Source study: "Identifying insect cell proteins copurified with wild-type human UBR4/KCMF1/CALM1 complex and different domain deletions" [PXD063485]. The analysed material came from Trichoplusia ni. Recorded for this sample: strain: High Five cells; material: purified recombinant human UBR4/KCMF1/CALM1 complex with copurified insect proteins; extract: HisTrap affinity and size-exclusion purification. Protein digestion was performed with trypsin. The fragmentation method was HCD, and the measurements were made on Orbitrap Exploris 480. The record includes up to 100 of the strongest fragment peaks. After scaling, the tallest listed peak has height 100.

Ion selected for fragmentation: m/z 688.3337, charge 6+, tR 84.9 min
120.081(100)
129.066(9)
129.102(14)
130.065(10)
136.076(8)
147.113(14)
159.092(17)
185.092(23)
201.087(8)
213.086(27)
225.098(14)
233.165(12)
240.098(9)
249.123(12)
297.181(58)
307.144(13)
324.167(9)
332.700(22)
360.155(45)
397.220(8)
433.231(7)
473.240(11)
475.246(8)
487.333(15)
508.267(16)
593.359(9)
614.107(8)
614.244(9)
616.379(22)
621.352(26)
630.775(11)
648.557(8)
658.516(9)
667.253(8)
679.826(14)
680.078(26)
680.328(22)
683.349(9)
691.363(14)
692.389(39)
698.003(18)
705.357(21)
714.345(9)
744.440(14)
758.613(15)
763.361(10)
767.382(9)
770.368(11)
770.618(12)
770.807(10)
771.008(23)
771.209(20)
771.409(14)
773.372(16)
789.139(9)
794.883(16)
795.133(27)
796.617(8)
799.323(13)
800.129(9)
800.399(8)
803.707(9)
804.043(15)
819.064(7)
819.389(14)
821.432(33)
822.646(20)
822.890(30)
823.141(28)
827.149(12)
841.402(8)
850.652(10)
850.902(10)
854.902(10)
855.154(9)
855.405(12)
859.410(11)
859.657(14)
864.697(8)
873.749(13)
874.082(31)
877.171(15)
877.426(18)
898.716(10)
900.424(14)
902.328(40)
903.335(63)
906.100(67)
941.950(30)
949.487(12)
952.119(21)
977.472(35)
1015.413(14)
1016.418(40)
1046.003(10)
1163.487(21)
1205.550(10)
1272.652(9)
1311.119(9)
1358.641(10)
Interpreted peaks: y1 147.11, y4 487.33, y5 616.38, y6 744.44, y13²⁺ 877.43, y14²⁺ 941.95, y15²⁺ 977.47, y16²⁺ 1046.00, y19³⁺ 803.71, y20³⁺ 841.40, y21³⁺ 873.75, y22²⁺ 1358.64, y22³⁺ 906.10, b4 508.27, b5 621.35, b6 692.39, b7 821.43, b8 949.49, b8²⁺ 475.25, b11 1272.65, b12²⁺ 705.36, y1-H2O 129.10, a5 593.36, int. VSH 324.17, immonium F 120.08, immonium W 159.09, y19³⁺ isotope 804.04, y21³⁺ isotope 874.08
Possible peptides: {"GFRFIAEQVSHHPPISAC[Carbamidomethyl]HAESSRWC[Carbamidomethyl]FWQEARIK": "good"}
Molecular formula: C185H270N56O49S2
Precursor error: -5.2 ppm
Matched intensity: 35%
Backbone bonds with an ion: 18 of 33
Taxon: Trichoplusia ni